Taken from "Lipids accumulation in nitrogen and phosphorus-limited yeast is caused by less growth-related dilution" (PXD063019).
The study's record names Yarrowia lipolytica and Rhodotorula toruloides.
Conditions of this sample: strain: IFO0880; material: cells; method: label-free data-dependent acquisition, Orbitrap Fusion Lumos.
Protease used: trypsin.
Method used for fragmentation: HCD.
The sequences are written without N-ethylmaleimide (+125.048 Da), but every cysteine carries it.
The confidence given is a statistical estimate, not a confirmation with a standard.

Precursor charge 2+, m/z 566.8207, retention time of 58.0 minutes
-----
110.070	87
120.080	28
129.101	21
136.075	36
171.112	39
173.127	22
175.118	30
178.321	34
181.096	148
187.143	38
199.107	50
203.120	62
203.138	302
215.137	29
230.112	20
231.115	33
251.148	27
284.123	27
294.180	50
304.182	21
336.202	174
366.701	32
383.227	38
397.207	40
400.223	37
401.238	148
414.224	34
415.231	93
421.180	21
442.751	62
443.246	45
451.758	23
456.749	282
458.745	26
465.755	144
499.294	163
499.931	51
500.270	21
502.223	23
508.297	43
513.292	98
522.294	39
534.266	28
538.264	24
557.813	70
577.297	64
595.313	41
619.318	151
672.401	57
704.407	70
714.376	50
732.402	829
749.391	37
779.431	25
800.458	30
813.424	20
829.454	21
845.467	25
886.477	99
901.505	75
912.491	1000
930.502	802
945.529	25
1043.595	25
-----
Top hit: VVHPADLPTLA [very strong, 99%]
PTMs: none
Chemical formula: C52H85N13O15
Explained intensity: 77%
Cleavage: one end was not made by the enzyme
Residues whose order the peaks leave open: V1-H3, P4-D6
Peak assignments:
110.070 imm(H)
171.112 int. PT-CO
181.096 int. PT-H2O
187.143 int. TL-CO
199.107 int. PT
203.138 y2
215.137 int. TL
284.123 int. PAD
304.182 y3
336.202 b3
366.701 b7²⁺
383.227 y4-H2O
397.207 int. PADL
401.238 y4
415.231 b8²⁺
421.180 int. HPAD
456.749 b9-H2O²⁺
458.745 y9-H2O²⁺
465.755 b9²⁺
513.292 b10-H2O²⁺
522.294 b10²⁺
557.813 precursor-H2O²⁺
619.318 b6
704.407 a7
732.402 b7
779.431 y8-H2O
829.454 b8
912.491 b9-H2O
930.502 b9
1043.595 b10